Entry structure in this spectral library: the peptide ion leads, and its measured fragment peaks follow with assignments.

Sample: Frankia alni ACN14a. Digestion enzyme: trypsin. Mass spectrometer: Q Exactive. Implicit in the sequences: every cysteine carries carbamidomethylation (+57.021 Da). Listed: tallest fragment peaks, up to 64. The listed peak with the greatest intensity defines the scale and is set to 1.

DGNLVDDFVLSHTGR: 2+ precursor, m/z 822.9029
120.081(0.18) [imm F]
129.103(0.08)
130.065(0.12)
136.076(0.13)
159.092(0.04)
172.072(0.04) [int GN]
173.056(0.10) [b(2)+]
175.119(0.18) [y(1)+]
185.165(0.07) [int LV-CO]
200.139(0.06) [int NL-CO]
201.124(0.11) [int LS]
213.160(0.05) [int LV]
228.134(0.06) [int NL]
229.118(0.11)
232.141(0.10) [y(2)+]
242.150(0.04)
259.105(0.06) [a(3)+]
269.088(0.09) [b(3)-H2O+]
285.157(0.08) [int GNL]
287.099(1.00) [b(3)+]
288.106(0.05)
288.203(0.05)
333.188(0.12) [y(3)+]
339.203(0.06)
341.146(0.04)
355.161(0.09)
372.188(0.23) [a(4)+]
384.222(0.05) [int GNLV]
400.183(0.35) [b(4)+]
453.249(0.05)
454.230(0.18)
470.247(0.17) [y(4)+]
482.224(0.07) [b(5)-NH3+]
499.245(0.05)
552.313(0.04)
557.279(0.38) [y(5)+]
602.309(0.04)
623.316(0.07) [y(11)++]
670.365(0.38) [y(6)+]
679.854(0.04) [y(12)++]
742.467(0.07)
769.434(0.24) [y(7)+]
804.384(0.05)
813.913(0.06)
814.405(0.07)
843.505(0.12)
914.549(0.08)
915.541(0.04)
916.503(0.34) [y(8)+]
948.518(0.05)
977.580(0.22)
1031.528(0.30) [y(9)+]
1043.577(0.06)
1128.545(0.06) [y(10)-H2O+]
1129.534(0.06) [y(10)-NH3+]
1146.554(0.98) [y(10)+]
1163.681(0.08)
1215.630(0.09)
1228.601(0.04) [y(11)-NH3+]
1245.625(0.53) [y(11)+]
1255.603(0.05)
1262.752(0.05)
1302.664(0.09)
1358.719(0.06) [y(12)+]
Match probability: 99%

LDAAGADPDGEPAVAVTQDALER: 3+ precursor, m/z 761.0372
159.092(0.11)
159.113(0.13)
169.097(0.20) [int PA]
171.113(0.10) [int AV]
175.119(0.22) [y(1)+]
185.128(0.06) [int AL]
195.088(0.12)
201.087(0.17)
201.123(0.09) [a(2)+]
213.087(0.06) [int DP]
226.119(0.08)
229.118(0.15) [b(2)+]
233.129(0.08)
256.166(0.06)
268.165(0.12) [int PAV]
284.196(0.06)
294.154(0.06)
300.155(0.34) [b(3)+]
304.161(0.08) [y(2)+]
315.129(0.09) [int QDA]
339.204(0.12) [int PAVA]
371.194(0.16) [b(4)+]
385.204(0.07)
386.166(0.10)
399.150(0.14) [int ADPD]
413.240(0.12)
417.250(0.06) [y(3)+]
447.257(0.08)
450.250(0.16)
456.283(0.07)
484.278(0.27)
488.285(0.23) [y(4)+]
499.249(0.11) [b(6)+]
514.178(0.08)
539.246(0.15)
567.238(0.06) [int PDGEPA]
597.366(0.07)
603.310(0.24) [y(5)+]
614.277(0.17) [b(7)+]
674.388(0.07)
714.345(0.07) [y(6)-NH3+]
731.369(0.29) [y(6)+]
753.321(0.07)
753.467(0.06)
771.331(0.17)
786.885(0.06)
826.408(0.13)
832.416(0.81) [y(7)+]
835.416(1.00)
899.498(0.37)
931.486(0.44) [y(8)+]
933.478(0.08)
987.491(0.08)
994.404(0.07) [b(11)-H2O+]
996.441(0.06)
1000.546(0.07)
1002.523(0.61) [y(9)+]
1012.420(0.40) [b(11)+]
1051.494(0.11)
1052.655(0.12)
1101.590(0.14) [y(10)+]
1172.630(0.06) [y(11)+]
1180.513(0.22) [b(13)+]
1269.684(0.17) [y(12)+]
Match probability: 99%

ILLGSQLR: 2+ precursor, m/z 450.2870
69.071(0.02)
70.066(0.04)
72.081(0.03)
74.061(0.02)
84.045(0.02) [imm Q-NH3]
84.081(0.03)
86.097(1.00) [imm L/I]
101.071(0.03) [imm Q]
110.072(0.04)
120.081(0.04)
129.103(0.03)
136.076(0.03)
143.118(0.03) [int LG-CO]
147.113(0.01)
158.093(0.01) [y(1)-NH3+]
171.113(0.02) [int LG]
175.119(0.10) [y(1)+]
199.181(0.67) [a(2)+]
204.135(0.02)
219.149(0.02)
227.175(0.28) [b(2)+]
237.123(0.08)
271.176(0.01) [y(2)-NH3+]
273.119(0.01) [int GSQ]
288.203(0.02) [y(2)+]
328.198(0.01) [y(6)-H2O++]
371.238(0.02)
386.206(0.01) [int LGSQ]
402.156(0.01)
457.277(0.02)
486.270(0.02) [y(4)-NH3+]
503.296(0.04) [y(4)+]
560.315(0.35) [y(5)+]
600.389(0.01)
633.337(0.01)
634.341(0.03)
652.348(0.01)
655.389(0.02) [y(6)-H2O+]
656.377(0.02) [y(6)-NH3+]
673.399(0.62) [y(6)+]
786.483(0.07) [y(7)+]
Match probability: 99%

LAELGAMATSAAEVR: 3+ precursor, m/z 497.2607
104.053(0.47) [imm M]
110.072(0.25)
115.087(0.16) [int AA-CO]
120.081(0.38)
129.103(0.33)
130.065(1.00)
130.074(0.16)
130.087(0.16)
131.082(0.15) [int SA-CO]
136.076(0.23)
143.082(0.14) [int AA]
143.118(0.16) [int LG-CO]
147.113(0.26)
155.081(0.12) [int AT-H2O]
157.134(0.83) [a(2)+]
158.069(0.15)
158.093(0.11) [y(1)-NH3+]
159.076(0.26) [int SA]
159.092(0.10)
170.060(0.22)
171.113(0.17) [int LG]
173.092(0.17) [int AT]
175.119(0.80) [y(1)+]
183.150(0.18)
185.129(0.75) [b(2)+]
187.144(0.23)
195.089(0.09)
197.129(0.17)
201.087(0.24) [int AE]
201.124(0.12)
215.139(0.25) [int EL-CO]
225.123(0.06) [int EL-H2O]
226.119(0.10)
242.151(0.19) [int LGA]
243.134(0.06) [int EL]
246.182(0.09)
257.161(0.11) [y(2)-NH3+]
274.187(0.80) [y(2)+]
300.154(0.06) [int ELG]
314.172(0.30) [b(3)+]
325.188(0.12)
326.171(0.10)
353.184(0.20)
393.710(0.11) [y(8)-H2O++]
403.234(0.27) [y(3)+]
442.230(0.17)
474.267(0.91) [y(4)+]
522.300(0.12)
527.319(0.11)
545.304(0.76) [y(5)+]
555.323(0.20)
557.305(0.12)
586.298(0.11)
604.365(0.06)
618.343(0.12)
628.341(0.11)
632.337(0.98) [y(6)+]
654.352(0.14)
686.352(0.18) [b(7)+]
733.383(0.58) [y(7)+]
786.414(0.28) [y(8)-H2O+]
804.422(0.35) [y(8)+]
917.456(0.18) [y(9)-H2O+]
1045.508(0.10) [y(11)-H2O+]
Match probability: 99%